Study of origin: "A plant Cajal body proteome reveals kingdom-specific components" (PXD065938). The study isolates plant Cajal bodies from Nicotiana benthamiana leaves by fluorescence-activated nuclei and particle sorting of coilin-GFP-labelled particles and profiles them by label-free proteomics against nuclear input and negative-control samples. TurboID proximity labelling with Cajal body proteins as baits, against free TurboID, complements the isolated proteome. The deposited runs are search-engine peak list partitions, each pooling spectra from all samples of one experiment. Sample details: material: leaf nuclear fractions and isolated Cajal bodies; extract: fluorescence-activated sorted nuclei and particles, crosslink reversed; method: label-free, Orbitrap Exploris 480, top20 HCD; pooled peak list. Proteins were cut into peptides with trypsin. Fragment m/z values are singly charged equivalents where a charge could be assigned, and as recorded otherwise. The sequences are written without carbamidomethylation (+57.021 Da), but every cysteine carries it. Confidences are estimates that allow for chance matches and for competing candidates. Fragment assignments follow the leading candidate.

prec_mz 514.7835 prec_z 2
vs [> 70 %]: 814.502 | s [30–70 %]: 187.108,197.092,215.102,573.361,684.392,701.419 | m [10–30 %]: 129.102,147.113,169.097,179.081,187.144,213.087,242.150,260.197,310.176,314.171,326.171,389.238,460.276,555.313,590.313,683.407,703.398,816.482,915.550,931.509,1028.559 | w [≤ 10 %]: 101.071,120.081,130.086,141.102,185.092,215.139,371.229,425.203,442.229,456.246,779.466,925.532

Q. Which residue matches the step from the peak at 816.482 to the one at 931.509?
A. The match is aspartate (D): gap 115.027, residue mass 115.027.

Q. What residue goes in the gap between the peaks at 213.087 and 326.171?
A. The match is leucine or isoleucine (L/I): gap 113.084, residue mass 113.084.

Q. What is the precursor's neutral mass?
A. Result 1027.552 Da; calc: (m/z − 1.00728) × 2.

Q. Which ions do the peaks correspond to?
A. 147.113 y1, 590.313 y5, 703.398 y6, 816.482 y7, 931.509 y8, 213.087 b2, 326.171 b3, 129.102 y1-H2O, 130.086 y1-NH3, 371.229 y3-NH3, 185.092 a2, 1028.559 precursor, 101.071 imm. Q

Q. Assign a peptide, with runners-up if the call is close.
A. PDILSDLQK 0.90 or PDILSDQLK 0.05
The order of two neighbouring residues is in doubt.

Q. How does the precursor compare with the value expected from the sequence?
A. theoretical_mz=514.7848; error=-2.5 ppm.

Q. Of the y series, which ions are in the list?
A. y1, y5, y6, y7 and y8.

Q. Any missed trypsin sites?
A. None present.